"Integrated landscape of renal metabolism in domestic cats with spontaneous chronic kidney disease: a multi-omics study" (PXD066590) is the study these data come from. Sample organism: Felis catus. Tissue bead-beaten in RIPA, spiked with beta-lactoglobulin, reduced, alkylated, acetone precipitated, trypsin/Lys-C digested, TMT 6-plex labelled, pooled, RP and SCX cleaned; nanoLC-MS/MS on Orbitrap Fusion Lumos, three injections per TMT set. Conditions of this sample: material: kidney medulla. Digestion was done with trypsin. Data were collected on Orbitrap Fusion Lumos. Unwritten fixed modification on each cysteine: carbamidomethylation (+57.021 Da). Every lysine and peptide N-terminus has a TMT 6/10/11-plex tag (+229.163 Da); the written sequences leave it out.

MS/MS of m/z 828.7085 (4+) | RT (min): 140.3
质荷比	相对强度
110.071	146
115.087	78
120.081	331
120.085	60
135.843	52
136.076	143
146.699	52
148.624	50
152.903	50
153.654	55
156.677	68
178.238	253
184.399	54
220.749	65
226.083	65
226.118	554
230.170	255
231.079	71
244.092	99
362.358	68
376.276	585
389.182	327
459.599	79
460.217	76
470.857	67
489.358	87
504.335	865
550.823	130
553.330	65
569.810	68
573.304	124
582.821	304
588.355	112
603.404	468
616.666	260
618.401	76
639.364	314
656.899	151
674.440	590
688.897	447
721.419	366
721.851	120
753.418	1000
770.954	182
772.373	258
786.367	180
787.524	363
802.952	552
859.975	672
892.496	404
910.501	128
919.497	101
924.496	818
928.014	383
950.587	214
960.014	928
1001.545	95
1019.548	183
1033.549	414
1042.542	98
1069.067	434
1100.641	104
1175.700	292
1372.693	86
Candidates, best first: {"SLKDM[+15.9949]DLVEVNEAFAPQYLAVQK": "very high"}
Share of listed intensity explained: 71%; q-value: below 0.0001; Residues the ladder does not order: S1-D6, P16-Q17
Assignments:
120.081 imm. F
136.076 imm. Y
226.083 int NE-H2O
226.118 int PQ
230.170 intact tag
244.092 int NE
376.276 y1
389.182 int PQY
460.217 int APQY
504.335 y2
573.304 int PQYLA
582.821 b6++
588.355 y8++
603.404 y3
639.364 b7++
674.440 y4
688.897 b8++
753.418 b9++
787.524 y5
802.952 b10++
859.975 b11++
924.496 b12++
950.587 y6
960.014 b13++
1033.549 b14++
1069.067 b15++
1100.641 b6-CH4SO
1175.700 y8